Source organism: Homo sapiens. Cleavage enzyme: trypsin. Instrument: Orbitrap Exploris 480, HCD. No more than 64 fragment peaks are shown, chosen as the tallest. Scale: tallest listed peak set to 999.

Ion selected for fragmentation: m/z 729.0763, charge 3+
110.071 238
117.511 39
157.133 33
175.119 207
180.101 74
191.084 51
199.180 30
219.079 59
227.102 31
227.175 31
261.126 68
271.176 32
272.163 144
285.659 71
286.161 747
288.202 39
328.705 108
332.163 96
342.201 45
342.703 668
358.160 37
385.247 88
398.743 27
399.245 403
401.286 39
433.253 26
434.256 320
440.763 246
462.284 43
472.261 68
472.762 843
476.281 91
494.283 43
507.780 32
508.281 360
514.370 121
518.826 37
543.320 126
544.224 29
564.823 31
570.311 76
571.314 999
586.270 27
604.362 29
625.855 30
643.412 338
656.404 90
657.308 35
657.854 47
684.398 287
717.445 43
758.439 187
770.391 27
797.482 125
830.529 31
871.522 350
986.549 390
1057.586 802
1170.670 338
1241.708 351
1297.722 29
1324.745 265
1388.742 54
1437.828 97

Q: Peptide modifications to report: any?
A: Yes, record a TMTpro tag on the N-terminus and oxidation on M5.

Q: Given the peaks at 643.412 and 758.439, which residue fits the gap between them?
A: Between the peaks lies a gap of 115.027, matching aspartate (D), for which the residue mass is 115.027.

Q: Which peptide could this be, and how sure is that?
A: (tmtpro)-EHLLM(ox)ALADLDELLIR
Confidence in the match: 99%

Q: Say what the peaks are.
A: 571.314 is b2; 472.762 is b5++; 1057.586 is y9; 286.161 is b2++; 342.703 is b3++; 399.245 is b4++; 986.549 is y8; 508.281 is b6++; 1241.708 is y11; 871.522 is y7; 643.412 is y5; 1170.670 is y10; 434.256 is b1; 684.398 is b3; 1324.745 is y12-CH4SO; 110.071 is immonium H; 175.119 is y1; 758.439 is y6; 543.320 is a2; 797.482 is b4; 514.370 is y4; 1437.828 is y13-CH4SO; 332.163 is internal LM(ox)A; 656.404 is a3; 261.126 is internal LM(ox); 219.079 is internal M(ox)A; 1388.742 is y12; 191.084 is internal M(ox)A-CO; 657.854 is b9++; 288.202 is y2; 401.286 is y3; 358.160 is internal LDE; 271.176 is y2-NH3; 564.823 is b7++; 227.175 is internal LL; 199.180 is internal LL-CO

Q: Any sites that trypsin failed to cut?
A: No.

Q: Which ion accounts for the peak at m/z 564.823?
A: You are looking at b7++ at m/z 564.823, which corresponds to the first 7 residues (EHLLMAL), charge 2+.

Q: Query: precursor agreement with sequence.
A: Taking 729.0789 as the calculated m/z, the error equals -3.6 ppm.

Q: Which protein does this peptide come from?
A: Basement membrane-specific heparan sulfate proteoglycan core protein (HSPG2, P98160), residues 1479 to 1494.